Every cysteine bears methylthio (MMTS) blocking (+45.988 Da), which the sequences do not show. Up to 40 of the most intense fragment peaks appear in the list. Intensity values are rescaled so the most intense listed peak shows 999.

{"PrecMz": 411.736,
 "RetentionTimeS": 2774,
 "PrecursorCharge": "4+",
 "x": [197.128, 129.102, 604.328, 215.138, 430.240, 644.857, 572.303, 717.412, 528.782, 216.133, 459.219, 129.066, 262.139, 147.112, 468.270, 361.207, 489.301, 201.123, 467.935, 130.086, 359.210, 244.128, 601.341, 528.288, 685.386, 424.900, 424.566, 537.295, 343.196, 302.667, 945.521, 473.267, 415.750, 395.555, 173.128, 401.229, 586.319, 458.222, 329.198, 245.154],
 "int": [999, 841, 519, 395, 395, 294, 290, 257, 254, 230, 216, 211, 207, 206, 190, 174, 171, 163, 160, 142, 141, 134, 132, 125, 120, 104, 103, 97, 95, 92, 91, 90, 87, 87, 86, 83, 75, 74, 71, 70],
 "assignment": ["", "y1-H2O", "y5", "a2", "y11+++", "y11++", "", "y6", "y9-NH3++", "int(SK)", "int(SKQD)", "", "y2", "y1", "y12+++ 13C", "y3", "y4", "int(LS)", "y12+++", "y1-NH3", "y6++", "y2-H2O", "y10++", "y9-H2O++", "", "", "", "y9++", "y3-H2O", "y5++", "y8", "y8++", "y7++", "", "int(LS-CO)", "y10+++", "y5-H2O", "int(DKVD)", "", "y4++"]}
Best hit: EILSKQDLLDKVDK (leaning) or ELLSKQDLLDKVDK (doubtful)
These differ only by I and L, which have the same mass.
Measured neutral mass: 1642.915 Da

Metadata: The protease here was trypsin. Fragment ions were generated by HCD.